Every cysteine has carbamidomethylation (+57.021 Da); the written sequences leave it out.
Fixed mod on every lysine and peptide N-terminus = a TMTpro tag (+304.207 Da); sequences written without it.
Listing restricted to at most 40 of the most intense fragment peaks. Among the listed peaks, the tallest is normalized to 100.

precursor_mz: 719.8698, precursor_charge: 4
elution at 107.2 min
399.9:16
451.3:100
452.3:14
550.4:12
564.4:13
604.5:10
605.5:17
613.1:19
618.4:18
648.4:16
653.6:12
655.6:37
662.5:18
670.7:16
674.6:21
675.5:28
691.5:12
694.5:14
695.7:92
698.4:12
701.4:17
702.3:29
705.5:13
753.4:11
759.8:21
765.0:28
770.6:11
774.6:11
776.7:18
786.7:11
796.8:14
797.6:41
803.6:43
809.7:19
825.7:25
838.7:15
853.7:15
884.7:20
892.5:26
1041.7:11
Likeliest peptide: YLDGMDSDFTSMTSLLTGSVK (0.90)
PTMs: only the fixed ones
Elemental formula: C113[13C]14H204N24[15N]4O42S2
Theoretical neutral mass: 2875.4480 Da
Mass error: +0.7 ppm
Matched intensity: 26%
Bonds covered: 9 of 20
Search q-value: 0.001
Source protein: BET1-like protein (BET1L, Q9NYM9)
Location: 52-72
Measured neutral mass: 2875.450 Da
Residues the ladder does not order: Y1-G4, M5-D8, T10-S11, T13-L16, G18-S19
What each peak is:
451.3 → y1 +K
550.4 → y2 +V
694.5 → y4 +GS
605.5 → y9++
670.7 → y10++ +M
765.0 → y12++ +TS
838.7 → y13++ +F
753.4 → b4
1041.7 → b16++
452.3 → y1 isotope

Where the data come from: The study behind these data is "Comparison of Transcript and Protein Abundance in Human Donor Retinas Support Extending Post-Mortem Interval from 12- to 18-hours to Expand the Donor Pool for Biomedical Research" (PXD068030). The analysed material came from Homo sapiens. Digestion of the proteins employed trypsin. Precursors were fragmented using CID; instrument: Orbitrap Eclipse. MS2 resolution: low (0.5 m/z tolerance).